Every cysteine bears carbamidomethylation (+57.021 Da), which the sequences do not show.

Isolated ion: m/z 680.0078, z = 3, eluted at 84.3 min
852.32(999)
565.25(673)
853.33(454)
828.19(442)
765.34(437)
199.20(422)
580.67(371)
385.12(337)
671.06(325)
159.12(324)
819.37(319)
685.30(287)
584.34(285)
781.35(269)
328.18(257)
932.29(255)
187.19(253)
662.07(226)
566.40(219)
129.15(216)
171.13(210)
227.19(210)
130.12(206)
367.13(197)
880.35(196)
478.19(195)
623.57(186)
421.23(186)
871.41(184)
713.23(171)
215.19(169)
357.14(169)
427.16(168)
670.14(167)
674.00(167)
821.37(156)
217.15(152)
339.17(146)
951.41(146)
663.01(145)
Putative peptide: KTISSPAWSEVSSLSDSTR
Reliability: 99%
Chemical formula: C86H140N24O33
Mass error: +0.1 ppm
Matched intensity: 46%
Backbone bonds with an ion: 9 of 18
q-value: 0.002
Measured neutral mass: 2037.002 Da
Specificity: one end was not made by the enzyme
Order not fixed by the main ion series: K1-P6, S9-E10, S13-L14, D16-T18
Explained peaks: imm W = 159.12; y4 = 478.19; y5 = 565.25; y5 iso1 = 566.40; y11^2 = 584.34; precursor-H2O^3 = 674.00; b7 = 685.30; y13^2 = 713.23; y7 = 765.34; b15^2 = 781.35; y8 = 852.32; y8 iso1 = 853.33; b8 = 871.41; b18^2 = 932.29; y9 = 951.41

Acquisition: Proteolytic enzyme: trypsin. The data were collected using HCD fragmentation. MS2 resolution: low (0.5 m/z tolerance).